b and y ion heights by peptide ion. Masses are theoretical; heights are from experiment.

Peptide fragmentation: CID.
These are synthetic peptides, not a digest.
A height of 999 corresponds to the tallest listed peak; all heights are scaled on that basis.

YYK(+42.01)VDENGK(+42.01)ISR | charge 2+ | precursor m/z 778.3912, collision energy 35
BEGIN PEAKS
262.151;210 (y2)
327.134;30 (b2)
375.235;260 (y3)
420.692;20 (b6^2)
477.714;10 (b7^2)
497.239;999 (b3)
545.341;100 (y4)
591.277;20 (b9^2)
596.308;310 (b4)
602.362;240 (y5)
615.328;579 (y10^2)
691.335;10 (b11^2)
696.859;40 (y11^2)
711.335;130 (b5)
716.405;240 (y6)
840.377;130 (b6)
845.448;160 (y7)
954.420;70 (b7)
960.474;999 (y8)
1011.442;40 (b8)
1059.543;879 (y9)
1181.547;130 (b9)
1229.648;210 (y10)
1294.631;270 (b10)
1381.663;50 (b11)
END PEAKS

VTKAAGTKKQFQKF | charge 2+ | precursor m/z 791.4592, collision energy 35
BEGIN PEAKS
294.181;40 (y2)
329.218;20 (b3)
400.255;70 (b4)
471.293;50 (b5)
528.314;20 (b6)
569.308;40 (y4)
580.843;10 (b11^2)
627.354;80 (y11^2)
629.362;20 (b7)
644.872;140 (b12^2)
691.401;140 (y12^2)
697.367;40 (y5)
708.920;999 (b13^2)
741.925;50 (y13^2)
757.457;80 (b8)
825.462;60 (y6)
885.552;60 (b9)
953.557;50 (y7)
1013.610;50 (b10)
1054.604;20 (y8)
1111.626;80 (y9)
1160.679;50 (b11)
1182.663;80 (y10)
1253.700;50 (y11)
1288.737;80 (b12)
END PEAKS

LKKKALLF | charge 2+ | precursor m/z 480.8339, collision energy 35
BEGIN PEAKS
166.086;100 (y1)
242.186;160 (b2)
279.170;100 (y2)
341.752;70 (b6^2)
370.281;30 (b3)
398.294;999 (b7^2)
424.292;260 (y7^2)
463.292;110 (y4)
498.376;30 (b4)
569.413;30 (b5)
591.386;130 (y5)
682.497;220 (b6)
719.481;749 (y6)
795.581;190 (b7)
847.576;20 (y7)
END PEAKS

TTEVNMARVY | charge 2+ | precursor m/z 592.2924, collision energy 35
BEGIN PEAKS
182.081;170 (y1)
203.103;130 (b2)
281.150;390 (y2)
332.145;210 (b3)
377.189;20 (y6^2)
426.723;10 (y7^2)
431.214;250 (b4)
437.251;490 (y3)
452.221;999 (b8^2)
491.245;120 (y8^2)
501.755;919 (b9^2)
508.288;669 (y4)
541.769;50 (y9^2)
545.257;90 (b5)
639.328;330 (y5)
676.297;200 (b6)
747.334;120 (b7)
753.371;989 (y6)
852.440;410 (y7)
903.435;829 (b8)
981.482;480 (y8)
1002.504;599 (b9)
END PEAKS

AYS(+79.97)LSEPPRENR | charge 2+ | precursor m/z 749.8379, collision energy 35
BEGIN PEAKS
235.108;30 (b2)
289.162;250 (y2)
384.709;509 (y6^2)
402.106;20 (b3)
418.204;100 (y3)
449.230;90 (y7^2)
492.746;160 (y8^2)
541.239;60 (b9^2)
549.289;569 (y9^2)
602.222;30 (b5)
605.761;40 (b10^2)
632.788;789 (y10^2)
662.782;70 (b11^2)
671.358;40 (y5)
714.319;360 (y11^2)
731.265;90 (b6)
768.411;999 (y6)
828.318;10 (b7)
897.454;100 (y7)
925.370;20 (b8)
984.486;40 (y8)
1081.471;40 (b9)
1210.514;30 (b10)
1264.568;10 (y10)
1324.557;20 (b11)
END PEAKS

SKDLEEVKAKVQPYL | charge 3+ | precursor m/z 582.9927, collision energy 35
BEGIN PEAKS
216.134;50 (b2)
295.165;40 (y2)
331.161;30 (b3)
392.218;150 (y3)
401.203;20 (b7^2)
444.245;30 (b4)
465.251;10 (b8^2)
473.790;50 (y8^2)
500.769;70 (b9^2)
520.277;30 (y4)
523.324;200 (y9^2)
564.817;30 (b10^2)
573.288;50 (b5)
614.351;30 (b11^2)
619.345;10 (y5)
652.366;50 (y11^2)
678.380;270 (b12^2)
702.330;150 (b6)
708.909;130 (y12^2)
726.906;50 (b13^2)
747.440;30 (y6)
766.422;999 (y13^2)
801.399;110 (b7)
808.438;210 (b14^2)
818.477;140 (y7)
929.494;20 (b8)
946.572;40 (y8)
END PEAKS